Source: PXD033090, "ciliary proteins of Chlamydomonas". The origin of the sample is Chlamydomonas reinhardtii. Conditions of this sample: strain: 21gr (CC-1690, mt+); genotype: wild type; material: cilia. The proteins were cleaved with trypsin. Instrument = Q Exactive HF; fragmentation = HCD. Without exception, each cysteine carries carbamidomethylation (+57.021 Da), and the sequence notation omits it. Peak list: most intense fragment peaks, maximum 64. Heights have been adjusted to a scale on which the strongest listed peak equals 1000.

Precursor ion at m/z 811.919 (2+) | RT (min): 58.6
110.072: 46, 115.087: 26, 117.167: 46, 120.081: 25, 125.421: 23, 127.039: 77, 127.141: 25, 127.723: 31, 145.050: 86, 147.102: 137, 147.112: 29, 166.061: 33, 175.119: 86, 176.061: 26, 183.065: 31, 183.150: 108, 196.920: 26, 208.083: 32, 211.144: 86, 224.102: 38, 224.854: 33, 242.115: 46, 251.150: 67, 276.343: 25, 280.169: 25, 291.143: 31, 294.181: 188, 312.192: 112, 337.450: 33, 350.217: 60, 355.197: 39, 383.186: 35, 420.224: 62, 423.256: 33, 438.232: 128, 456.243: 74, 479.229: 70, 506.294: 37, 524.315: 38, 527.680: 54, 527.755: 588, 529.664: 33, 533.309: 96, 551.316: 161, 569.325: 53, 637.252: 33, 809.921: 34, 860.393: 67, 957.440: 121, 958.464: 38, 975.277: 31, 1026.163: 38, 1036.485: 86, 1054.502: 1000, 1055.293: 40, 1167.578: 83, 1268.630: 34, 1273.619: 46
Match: GSPLTLPPGGGGGGGSAAGR (strong)
Modified residues: none; Molecular formula: C67H111N23O24; Theoretical neutral mass: 1621.8172 Da; Share of listed intensity explained: 66%; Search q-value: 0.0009; Observed mass: 1621.823 Da; Stretches of unproven order: G1-P3, G9-G19
Assigned peaks: 175.119 (y1), 183.150 (int(PL-CO)), 211.144 (int(PL)), 224.102 (b3-H2O), 242.115 (b3), 294.181 (int(PLT-H2O)), 312.192 (int(PLT)), 355.197 (b4), 438.232 (b5-H2O), 456.243 (b5), 479.229 (y13^2), 527.755 (y14^2), 551.316 (b6-H2O), 569.325 (b6), 860.393 (y12), 957.440 (y13), 1036.485 (y14-H2O), 1054.502 (y14), 1167.578 (y15), 1268.630 (y16)